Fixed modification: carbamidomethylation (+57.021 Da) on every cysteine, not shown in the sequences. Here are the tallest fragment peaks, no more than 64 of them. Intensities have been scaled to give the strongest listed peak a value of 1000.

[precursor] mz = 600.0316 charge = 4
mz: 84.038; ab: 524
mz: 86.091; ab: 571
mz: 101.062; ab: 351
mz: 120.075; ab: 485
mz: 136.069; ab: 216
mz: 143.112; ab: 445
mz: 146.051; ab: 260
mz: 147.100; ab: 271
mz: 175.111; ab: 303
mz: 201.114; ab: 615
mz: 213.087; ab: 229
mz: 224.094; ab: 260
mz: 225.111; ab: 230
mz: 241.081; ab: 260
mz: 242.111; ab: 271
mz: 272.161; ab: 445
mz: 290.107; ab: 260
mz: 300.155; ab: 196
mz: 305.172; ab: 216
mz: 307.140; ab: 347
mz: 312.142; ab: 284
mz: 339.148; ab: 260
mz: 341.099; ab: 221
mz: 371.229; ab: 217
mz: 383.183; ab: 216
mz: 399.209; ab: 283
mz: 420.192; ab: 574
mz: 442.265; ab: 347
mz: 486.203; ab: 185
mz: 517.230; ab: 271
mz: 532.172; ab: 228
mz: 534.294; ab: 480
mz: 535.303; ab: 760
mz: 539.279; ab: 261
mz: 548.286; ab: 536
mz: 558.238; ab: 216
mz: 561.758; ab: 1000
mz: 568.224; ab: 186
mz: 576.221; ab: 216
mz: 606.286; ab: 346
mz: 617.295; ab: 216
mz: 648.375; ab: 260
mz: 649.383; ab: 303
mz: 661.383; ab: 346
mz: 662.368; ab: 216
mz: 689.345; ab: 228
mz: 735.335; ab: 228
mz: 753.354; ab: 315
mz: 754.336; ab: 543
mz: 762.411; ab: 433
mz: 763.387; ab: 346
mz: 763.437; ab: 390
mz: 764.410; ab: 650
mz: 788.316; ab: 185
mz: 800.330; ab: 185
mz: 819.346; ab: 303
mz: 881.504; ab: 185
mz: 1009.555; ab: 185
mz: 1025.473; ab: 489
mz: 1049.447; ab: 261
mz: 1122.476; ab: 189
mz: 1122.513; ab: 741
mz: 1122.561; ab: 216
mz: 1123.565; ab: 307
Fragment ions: y5 at 606.286, y6 +F at 753.354, y9 +GSQ at 1025.473, y10 +P at 1122.513, y10^2 at 561.758, b7 at 735.335, b10 +QEG at 1049.447
Likeliest peptide: SSLSCSLQEGLIPGSQFWDASK, probability 90%
Mods: only the fixed ones
Precursor error: -14.4 ppm
Explained intensity: 16%
Source protein: DNA mismatch repair protein Msh6 (MSH6, P52701)
Species: Homo sapiens
Stretches of unproven order: S1-L7, Q8-G10, G14-Q16, W18-K22

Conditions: The sample material stems from Homo sapiens. Deep one-shot shotgun proteome profiling of a human induced pluripotent stem cell line using a two-meter monolithic silica C18 capillary column without prefractionation. Measurements were done in triplicate to build a customized protein database; there are no experimental groups. Conditions of this sample: strain: induced pluripotent stem cell line 606A1, passage 46; material: cell lysate. For digestion, trypsin was used. The instrument was TripleTOF 5600.